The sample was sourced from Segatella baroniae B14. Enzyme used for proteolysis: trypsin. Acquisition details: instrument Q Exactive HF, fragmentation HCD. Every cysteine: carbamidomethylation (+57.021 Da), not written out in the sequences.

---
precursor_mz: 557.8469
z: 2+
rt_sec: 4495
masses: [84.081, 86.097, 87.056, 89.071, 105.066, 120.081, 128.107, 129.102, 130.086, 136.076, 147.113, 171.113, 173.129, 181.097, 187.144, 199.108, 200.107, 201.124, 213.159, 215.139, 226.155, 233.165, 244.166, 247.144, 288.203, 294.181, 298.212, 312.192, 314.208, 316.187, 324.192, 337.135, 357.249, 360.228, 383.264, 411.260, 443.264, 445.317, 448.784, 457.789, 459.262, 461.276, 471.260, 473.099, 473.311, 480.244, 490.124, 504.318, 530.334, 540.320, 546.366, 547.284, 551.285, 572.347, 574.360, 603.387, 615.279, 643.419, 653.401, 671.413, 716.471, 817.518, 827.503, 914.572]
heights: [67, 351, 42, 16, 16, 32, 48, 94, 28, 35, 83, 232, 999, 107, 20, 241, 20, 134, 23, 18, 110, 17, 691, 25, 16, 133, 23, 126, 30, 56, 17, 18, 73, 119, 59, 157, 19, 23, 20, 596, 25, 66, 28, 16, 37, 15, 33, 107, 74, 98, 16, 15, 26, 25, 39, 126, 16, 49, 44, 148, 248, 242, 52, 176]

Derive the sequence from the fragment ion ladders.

The precursor has m/z 557.8469 and charge 2+, which gives a neutral mass of 1113.679 Da.

We read the y series from the C-terminus, starting from water plus a proton (19.018):
y1 147.113: +128.095 = K
y2 244.166: +97.053 = P
y3 357.249: +113.083 = L/I
y4 504.318: +147.069 = F
y5 603.387: +99.069 = V
y6 716.471: +113.084 = L/I
y7 817.518: +101.047 = T
y8 914.572: +97.054 = P
MH+ - last y ion: 200.11 = possibly L/I + S, or T + V (order not shown)

Result: [gap 200.11]PTLVFLPK, incomplete where a mass is shown. L = Leu or Ile.

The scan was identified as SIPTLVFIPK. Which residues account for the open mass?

The gap of 200.11 is SI, calculated 200.116.
The peptide's calculated mass is 1113.680 Da.

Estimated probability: 99%
Matched peaks:
y1+	147.113
y2+	244.166
y3+	357.249
y4+	504.318
y5+	603.387
y6+	716.471
y7+	817.518
y8+	914.572
y8++	457.789
b2+	201.124
y1-H2O+	129.102
y1-NH3+	130.086
y2-H2O+	226.155
y8-H2O++	448.784
a2+	173.129
int PT-CO	171.113
int PT-H2O	181.097
int TL-CO	187.144
int PT	199.108
int LV	213.159
int TL	215.139
int VF	247.144
int IPT-H2O	294.181
int IPT	312.192
int TLV	314.208
int LVF	360.228
int PTLV	411.260
int TLVF	461.276
int LVFI	473.311
int PTLVFI	671.413
immonium K-NH3	84.081
immonium L/I	86.097
immonium F	120.081